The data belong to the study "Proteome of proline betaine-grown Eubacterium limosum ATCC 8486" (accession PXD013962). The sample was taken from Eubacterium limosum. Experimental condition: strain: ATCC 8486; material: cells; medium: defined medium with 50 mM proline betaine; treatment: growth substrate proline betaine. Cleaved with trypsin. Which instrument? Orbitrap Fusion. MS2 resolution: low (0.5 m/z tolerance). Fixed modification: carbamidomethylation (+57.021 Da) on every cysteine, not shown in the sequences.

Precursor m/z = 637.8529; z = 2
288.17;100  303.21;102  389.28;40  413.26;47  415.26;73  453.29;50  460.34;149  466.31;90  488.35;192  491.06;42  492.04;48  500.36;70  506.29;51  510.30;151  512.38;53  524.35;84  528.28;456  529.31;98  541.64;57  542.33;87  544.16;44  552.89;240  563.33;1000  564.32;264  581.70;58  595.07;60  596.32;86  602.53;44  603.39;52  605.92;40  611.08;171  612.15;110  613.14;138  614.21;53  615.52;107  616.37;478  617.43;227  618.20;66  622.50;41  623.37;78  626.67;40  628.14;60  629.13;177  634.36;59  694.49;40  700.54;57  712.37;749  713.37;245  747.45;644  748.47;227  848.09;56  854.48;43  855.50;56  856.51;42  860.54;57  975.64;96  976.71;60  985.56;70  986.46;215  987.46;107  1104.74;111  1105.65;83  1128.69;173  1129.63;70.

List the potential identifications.
AVEDLLAPYGVK 99%

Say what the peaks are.
mz,ion
303.21,y3
415.26,b4
466.31,y4
488.35,y9++
500.36,a5
510.30,b5-H2O
528.28,b5
529.31,b5 isotope
552.89,y10++
563.33,y5
564.32,y5 isotope
602.53,y11++
623.37,b6-H2O
629.13,precursor-H2O++
634.36,y6
694.49,b7-H2O
712.37,b7
713.37,b7 isotope
747.45,y7
748.47,y7 isotope
860.54,y8
975.64,y9
976.71,y9 isotope
1104.74,y10
1105.65,y10 isotope
1128.69,b11
1129.63,b11 isotope

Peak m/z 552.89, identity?
m/z 552.89 is labelled y10++, which refers to the last 10 residues (EDLLAPYGVK), charge 2+.